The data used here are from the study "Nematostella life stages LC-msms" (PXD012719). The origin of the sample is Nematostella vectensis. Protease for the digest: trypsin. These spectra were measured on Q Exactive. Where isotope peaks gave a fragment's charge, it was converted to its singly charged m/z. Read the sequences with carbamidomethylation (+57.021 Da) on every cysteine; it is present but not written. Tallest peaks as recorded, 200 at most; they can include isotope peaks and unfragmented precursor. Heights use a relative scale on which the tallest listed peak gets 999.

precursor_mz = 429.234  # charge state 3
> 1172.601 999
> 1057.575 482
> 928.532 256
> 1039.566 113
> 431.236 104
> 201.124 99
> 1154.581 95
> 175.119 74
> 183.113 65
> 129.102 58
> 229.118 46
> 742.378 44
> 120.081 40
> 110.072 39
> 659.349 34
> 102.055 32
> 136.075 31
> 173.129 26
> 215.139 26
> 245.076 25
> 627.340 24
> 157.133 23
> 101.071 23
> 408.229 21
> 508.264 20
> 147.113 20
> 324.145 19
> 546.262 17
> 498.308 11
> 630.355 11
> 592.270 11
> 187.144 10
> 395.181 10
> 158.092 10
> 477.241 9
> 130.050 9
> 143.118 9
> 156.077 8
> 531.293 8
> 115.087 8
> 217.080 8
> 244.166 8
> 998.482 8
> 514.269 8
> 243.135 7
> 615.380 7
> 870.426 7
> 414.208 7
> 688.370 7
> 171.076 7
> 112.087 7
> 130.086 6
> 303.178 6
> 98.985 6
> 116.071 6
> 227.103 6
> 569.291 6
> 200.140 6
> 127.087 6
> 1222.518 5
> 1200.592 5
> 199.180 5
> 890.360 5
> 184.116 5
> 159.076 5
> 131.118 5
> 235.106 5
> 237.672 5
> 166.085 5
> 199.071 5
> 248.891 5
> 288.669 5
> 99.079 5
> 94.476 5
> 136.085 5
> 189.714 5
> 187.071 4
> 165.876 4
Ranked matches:
#1 LDELRLDQQR (confident)
Modified residues: none
Formula: C53H92N18O19
Bond coverage: 9 of 9
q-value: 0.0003
Protein: FERM domain-containing protein (NEMVEDRAFT_v1g247943, A7SXF9)
Position in protein: 458-467
Precursor neutral mass: 1284.680 Da
Order taken from the database: none
Assignments: 101.071: immonium Q | 102.055: immonium E | 112.087: immonium R-NH3 | 158.092: y1-NH3 | 175.119: y1 | 201.124: a2 | 215.139: int EL-CO | 217.080: int DE-CO | 229.118: b2 | 243.135: int EL | 245.076: int DE | 303.178: y2 | 408.229: y6^2 | 414.208: y3-NH3 | 431.236: y3 | 546.262: y4 | 627.340: b5 | 659.349: y5 | 928.532: y7 | 1039.566: y8-H2O | 1057.575: y8 | 1154.581: y9-H2O | 1172.601: y9